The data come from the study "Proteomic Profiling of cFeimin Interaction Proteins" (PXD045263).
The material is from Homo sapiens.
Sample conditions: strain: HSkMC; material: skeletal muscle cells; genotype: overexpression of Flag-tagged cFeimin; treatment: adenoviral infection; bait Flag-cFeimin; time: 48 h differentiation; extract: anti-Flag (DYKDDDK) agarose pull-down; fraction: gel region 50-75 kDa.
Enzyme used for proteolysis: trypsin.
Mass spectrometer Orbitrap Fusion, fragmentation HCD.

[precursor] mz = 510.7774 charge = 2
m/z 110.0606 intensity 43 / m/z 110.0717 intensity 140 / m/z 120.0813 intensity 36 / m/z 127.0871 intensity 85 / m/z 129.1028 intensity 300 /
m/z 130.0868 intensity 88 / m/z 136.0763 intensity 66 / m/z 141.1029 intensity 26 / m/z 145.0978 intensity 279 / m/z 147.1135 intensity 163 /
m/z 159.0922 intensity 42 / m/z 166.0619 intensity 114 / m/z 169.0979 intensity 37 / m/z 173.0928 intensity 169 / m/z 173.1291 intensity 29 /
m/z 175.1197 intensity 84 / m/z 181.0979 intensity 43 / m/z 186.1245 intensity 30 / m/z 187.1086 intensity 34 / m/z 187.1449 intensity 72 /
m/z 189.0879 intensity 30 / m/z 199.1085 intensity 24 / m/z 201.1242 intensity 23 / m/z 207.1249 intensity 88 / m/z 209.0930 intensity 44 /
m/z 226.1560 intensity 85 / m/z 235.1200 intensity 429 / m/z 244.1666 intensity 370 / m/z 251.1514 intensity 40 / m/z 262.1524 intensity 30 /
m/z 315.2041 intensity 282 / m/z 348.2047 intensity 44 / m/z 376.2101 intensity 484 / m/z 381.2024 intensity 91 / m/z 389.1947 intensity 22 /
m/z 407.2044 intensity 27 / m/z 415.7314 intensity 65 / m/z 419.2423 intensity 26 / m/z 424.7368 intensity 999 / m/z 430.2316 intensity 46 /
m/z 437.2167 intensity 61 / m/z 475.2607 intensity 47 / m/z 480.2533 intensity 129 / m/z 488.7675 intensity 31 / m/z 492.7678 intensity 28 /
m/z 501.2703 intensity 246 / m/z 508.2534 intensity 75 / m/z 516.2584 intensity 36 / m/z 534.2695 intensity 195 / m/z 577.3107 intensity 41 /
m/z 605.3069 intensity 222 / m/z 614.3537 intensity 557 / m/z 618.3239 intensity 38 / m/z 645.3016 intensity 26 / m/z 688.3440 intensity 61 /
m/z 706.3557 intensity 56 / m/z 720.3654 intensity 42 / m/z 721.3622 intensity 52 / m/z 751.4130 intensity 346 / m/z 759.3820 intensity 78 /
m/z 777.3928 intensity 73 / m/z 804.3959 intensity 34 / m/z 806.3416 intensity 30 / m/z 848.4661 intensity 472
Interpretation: ATPHLADAPK
Confidence: confident
Theoretical neutral mass: 1019.5400 Da
Mass error: +0.2 ppm
Intensity explained: 82%
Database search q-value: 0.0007
From protein: Forkhead box protein C2 (FOXC2, Q99958)
Position in protein: 196-205
Taxon: Homo sapiens
Fragment annotation:
- Imm-H, 110.0717
- y1-H2O, 129.1028
- y1-NH3, 130.0868
- internal AP-CO, 141.1029
- a2, 145.0978
- y1, 147.1135
- internal AP, 169.0979
- b2, 173.0928
- internal TP-H2O, 181.0979
- internal TP, 199.1085
- internal PH-CO, 207.1249
- y2-H2O, 226.1560
- internal PH, 235.1200
- y2, 244.1666
- internal HL, 251.1514
- y3, 315.2041
- internal PHL, 348.2047
- y7^2, 376.2101
- b4, 407.2044
- y8-H2O^2, 415.7314
- internal PHLA, 419.2423
- y8^2, 424.7368
- y4, 430.2316
- internal HLAD, 437.2167
- y9^2, 475.2607
- y5, 501.2703
- internal PHLAD, 534.2695
- internal PHLADA, 605.3069
- y6, 614.3537
- b7-H2O, 688.3440
- b7, 706.3557
- y7, 751.4130
- b8-H2O, 759.3820
- b8, 777.3928
- y8, 848.4661